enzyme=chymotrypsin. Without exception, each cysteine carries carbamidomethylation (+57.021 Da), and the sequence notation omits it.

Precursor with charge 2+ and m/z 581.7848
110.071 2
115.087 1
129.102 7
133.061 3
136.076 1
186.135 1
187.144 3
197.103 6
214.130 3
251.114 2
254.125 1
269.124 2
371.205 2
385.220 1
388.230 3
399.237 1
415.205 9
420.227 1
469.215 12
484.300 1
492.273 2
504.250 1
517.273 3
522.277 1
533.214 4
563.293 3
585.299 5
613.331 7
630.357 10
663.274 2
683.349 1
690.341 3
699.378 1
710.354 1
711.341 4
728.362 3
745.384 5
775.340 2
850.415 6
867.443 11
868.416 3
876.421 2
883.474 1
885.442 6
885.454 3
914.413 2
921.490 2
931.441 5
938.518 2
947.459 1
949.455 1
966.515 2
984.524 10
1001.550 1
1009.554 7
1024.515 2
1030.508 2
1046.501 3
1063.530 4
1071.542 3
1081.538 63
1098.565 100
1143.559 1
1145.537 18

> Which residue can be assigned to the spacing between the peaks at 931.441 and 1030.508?
The spacing of 99.067 matches valine (V), whose residue mass is 99.068.

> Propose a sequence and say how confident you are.
GRGM[Oxidation]DIERVN
Chance of being right: 99%
Next best: none close

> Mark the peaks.
133.061: y(1)+
186.135: a(2)+
197.103: b(2)-NH3+
214.130: b(2)+
254.125: b(3)-NH3+
371.205: y(3)-NH3+
388.230: y(3)+
469.215: b(5)-CH4SO+
517.273: y(4)+
533.214: b(5)+
613.331: y(5)-NH3+
630.357: y(5)+
711.341: b(7)-CH4SO+
728.362: y(6)-NH3+
745.384: y(6)+
775.340: b(7)+
867.443: b(8)-CH4SO+
885.442: y(8)-CH4SO+
914.413: b(8)-NH3+
931.441: b(8)+
966.515: b(9)-CH4SO+
1030.508: b(9)+

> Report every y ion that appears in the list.
y1, y3, y4, y5 and y6.